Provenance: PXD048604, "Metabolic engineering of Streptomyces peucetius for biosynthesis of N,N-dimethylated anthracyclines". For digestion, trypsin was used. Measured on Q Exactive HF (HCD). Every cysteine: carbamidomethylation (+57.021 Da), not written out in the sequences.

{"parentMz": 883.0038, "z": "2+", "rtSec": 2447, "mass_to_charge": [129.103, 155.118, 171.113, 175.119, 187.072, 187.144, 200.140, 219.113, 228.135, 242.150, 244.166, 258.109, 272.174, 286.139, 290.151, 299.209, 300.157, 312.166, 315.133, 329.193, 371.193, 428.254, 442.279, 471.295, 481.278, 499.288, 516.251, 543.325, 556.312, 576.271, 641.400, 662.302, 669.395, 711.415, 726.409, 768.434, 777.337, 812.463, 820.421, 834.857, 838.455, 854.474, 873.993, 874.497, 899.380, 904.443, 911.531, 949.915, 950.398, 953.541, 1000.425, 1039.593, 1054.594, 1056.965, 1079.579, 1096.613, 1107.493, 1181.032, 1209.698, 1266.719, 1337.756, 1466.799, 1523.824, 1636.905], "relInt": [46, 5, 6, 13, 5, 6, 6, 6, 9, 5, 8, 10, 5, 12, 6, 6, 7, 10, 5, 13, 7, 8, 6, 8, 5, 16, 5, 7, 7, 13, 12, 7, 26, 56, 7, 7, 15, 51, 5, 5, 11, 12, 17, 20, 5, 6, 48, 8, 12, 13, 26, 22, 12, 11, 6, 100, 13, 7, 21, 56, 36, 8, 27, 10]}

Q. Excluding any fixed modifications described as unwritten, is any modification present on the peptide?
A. No modification to report.

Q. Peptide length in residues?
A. It contains 18 residues.

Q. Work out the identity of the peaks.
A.
- 171.113: internal LG
- 175.119: y1
- 187.072: internal GE
- 200.140: internal QV-CO
- 228.135: internal QV
- 242.150: internal AGL
- 258.109: internal GEA
- 272.174: y2
- 299.209: b3
- 300.157: internal LGE
- 312.166: y3-NH3
- 315.133: internal GEAG
- 329.193: y3
- 371.193: internal LGEA
- 428.254: b4
- 442.279: y4
- 471.295: a5
- 481.278: b5-H2O
- 499.288: b5
- 543.325: y5
- 556.312: b6
- 641.400: a7
- 669.395: b7
- 711.415: y7
- 726.409: b8
- 812.463: y8
- 854.474: b9
- 873.993: prec-H2O 2+
- 874.497: prec-NH3 2+
- 911.531: y9
- 953.541: b10
- 1039.593: y10
- 1054.594: b11
- 1079.579: y11-NH3
- 1096.613: y11
- 1209.698: y12
- 1266.719: y13
- 1337.756: y14
- 1466.799: y15
- 1523.824: y16
- 1636.905: y17

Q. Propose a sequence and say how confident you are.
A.
#1 KLGEAGLGQVTPATLGPR | 0.99

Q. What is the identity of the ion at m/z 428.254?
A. Identity of m/z 428.254: b4 - the first 4 residues (KLGE), charge 1+.